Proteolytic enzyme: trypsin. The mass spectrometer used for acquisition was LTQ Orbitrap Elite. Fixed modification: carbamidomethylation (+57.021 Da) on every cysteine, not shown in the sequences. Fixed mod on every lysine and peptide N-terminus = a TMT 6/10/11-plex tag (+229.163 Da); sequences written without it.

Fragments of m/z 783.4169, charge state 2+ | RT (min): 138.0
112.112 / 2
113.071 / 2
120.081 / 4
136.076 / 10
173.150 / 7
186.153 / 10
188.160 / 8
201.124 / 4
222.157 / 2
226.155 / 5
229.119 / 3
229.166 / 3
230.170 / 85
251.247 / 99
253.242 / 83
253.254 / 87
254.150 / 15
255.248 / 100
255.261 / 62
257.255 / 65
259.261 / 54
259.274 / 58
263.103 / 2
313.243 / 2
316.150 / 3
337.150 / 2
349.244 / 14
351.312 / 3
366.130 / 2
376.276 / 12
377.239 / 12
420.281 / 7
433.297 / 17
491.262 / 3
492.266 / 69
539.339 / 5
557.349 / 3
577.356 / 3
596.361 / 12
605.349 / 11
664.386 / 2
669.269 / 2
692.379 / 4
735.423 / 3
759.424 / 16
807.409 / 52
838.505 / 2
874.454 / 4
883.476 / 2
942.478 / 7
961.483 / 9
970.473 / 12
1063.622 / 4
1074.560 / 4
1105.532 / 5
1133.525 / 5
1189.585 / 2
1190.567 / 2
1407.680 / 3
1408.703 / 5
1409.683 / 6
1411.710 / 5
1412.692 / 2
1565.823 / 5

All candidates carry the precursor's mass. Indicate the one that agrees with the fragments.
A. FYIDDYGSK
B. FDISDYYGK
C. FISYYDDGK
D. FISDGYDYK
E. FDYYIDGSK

Option B: FDISDYYGK. Number of matched b and y ions: 4 for A, 16 for B, 7 for C, 8 for D and 6 for E.

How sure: secure
Annotation: 230.17 (cleaved tag); 492.27 (b2); 807.41 (b5); 433.30 (y2); 759.42 (y4); 349.24 (a1); 596.36 (y3); 376.28 (y1); 377.24 (b1); 970.47 (b6); 605.35 (b3); 136.08 (Y immonium); 961.48 (y6); 942.48 (a6); 1565.82 (precursor); 1133.53 (b7); 692.38 (b4); 120.08 (F immonium); 1074.56 (y7); 874.45 (y5); 577.36 (a3); 316.15 (int(DIS)); 366.13 (int(SDY)); 664.39 (a4); 1190.57 (b8); 1189.59 (y8)